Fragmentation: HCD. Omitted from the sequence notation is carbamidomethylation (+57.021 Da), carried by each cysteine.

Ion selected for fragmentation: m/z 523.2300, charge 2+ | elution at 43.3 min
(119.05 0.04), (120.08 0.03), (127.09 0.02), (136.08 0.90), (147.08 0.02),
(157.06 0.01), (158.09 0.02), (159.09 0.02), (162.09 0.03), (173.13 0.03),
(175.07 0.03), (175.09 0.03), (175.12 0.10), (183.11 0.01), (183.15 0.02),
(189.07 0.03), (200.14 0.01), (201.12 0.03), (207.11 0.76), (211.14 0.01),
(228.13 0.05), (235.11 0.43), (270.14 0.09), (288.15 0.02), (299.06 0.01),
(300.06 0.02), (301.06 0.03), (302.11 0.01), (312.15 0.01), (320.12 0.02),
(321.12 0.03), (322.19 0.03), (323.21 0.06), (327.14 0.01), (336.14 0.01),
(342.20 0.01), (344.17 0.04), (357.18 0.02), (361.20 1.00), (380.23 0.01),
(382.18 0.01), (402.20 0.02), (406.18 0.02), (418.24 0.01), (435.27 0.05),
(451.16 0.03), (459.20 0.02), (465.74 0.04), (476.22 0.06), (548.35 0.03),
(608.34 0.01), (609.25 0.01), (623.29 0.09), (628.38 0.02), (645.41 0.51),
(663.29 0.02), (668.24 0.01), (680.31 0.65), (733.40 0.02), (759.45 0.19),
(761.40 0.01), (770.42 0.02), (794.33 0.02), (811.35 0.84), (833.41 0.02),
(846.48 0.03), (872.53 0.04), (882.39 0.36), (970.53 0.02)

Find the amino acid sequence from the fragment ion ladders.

Precursor neutral mass is 1044.445 Da (m/z 523.2300, charge state 2+).

Series: y; read from: C-terminus; start: water plus a proton (19.018):
y1 175.12: +156.10 = R
y2 361.20: +186.08 = W
y3 476.22: +115.02 = D
y4 623.29: +147.07 = F
y5 680.31: +57.02 = G
y6 811.35: +131.04 = M
y7 882.39: +71.04 = A
From the final y ion to the whole peptide (MH+): 163.06 = Y

The peptide matched here is YAMGFDWR; its mass is calculated as 1044.449 Da.

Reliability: confident
Labelled peaks: 120.08 (Imm-F) | 136.08 (Imm-Y) | 158.09 (y1-NH3) | 159.09 (Imm-W) | 175.12 (y1) | 189.07 (int(MG)) | 207.11 (a2) | 235.11 (b2) | 302.11 (int(DW)) | 312.15 (y4++) | 320.12 (int(GFD)) | 336.14 (int(MGF)) | 344.17 (y2-NH3) | 361.20 (y2) | 406.18 (y6++) | 451.16 (int(MGFD)) | 459.20 (y3-NH3) | 476.22 (y3) | 623.29 (y4) | 663.29 (y5-NH3) | 680.31 (y5) | 794.33 (y6-NH3) | 811.35 (y6) | 882.39 (y7)